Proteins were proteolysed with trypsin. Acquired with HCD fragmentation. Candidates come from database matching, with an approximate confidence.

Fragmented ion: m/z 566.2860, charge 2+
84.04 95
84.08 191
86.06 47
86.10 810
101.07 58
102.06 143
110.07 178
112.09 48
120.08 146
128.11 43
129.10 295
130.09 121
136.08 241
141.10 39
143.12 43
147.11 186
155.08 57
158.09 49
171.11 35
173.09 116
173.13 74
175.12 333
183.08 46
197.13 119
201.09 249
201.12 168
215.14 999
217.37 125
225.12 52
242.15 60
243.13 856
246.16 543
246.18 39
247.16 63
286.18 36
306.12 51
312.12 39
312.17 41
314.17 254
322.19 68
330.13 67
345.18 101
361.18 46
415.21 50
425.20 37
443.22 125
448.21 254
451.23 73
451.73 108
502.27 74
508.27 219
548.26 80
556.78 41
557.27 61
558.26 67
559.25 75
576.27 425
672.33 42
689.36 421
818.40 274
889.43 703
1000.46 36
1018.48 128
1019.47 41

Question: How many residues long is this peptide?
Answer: A total of 10 residues.

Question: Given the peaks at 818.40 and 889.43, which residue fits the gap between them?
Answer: It works out to 71.03, which fits alanine (A) (residue mass 71.04).

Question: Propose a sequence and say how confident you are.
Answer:
#1 LEAELQSDAR	0.99

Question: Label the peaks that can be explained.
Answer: immonium E-18 84.04; immonium L/I 86.10; immonium Q 101.07; immonium E 102.06; immonium R-17 112.09; y1-17 158.09; EA-28 internal 173.09; y1 175.12; EA-18 internal 183.08; EA internal 201.09; a2 215.14; b2-18 225.12; LQ internal 242.15; b2 243.13; y2 246.16; a3 286.18; EAE-18 internal 312.12; b3 314.17; EAE internal 330.13; y6(2+) 345.18; y3 361.18; b4-18 425.20; b4 443.22; y4 448.21; parent-18(2+) 557.27; y5-18 558.26; y5-17 559.25; y5 576.27; y6-17 672.33; y6 689.36; y7 818.40; y8 889.43; y9-18 1000.46; y9 1018.48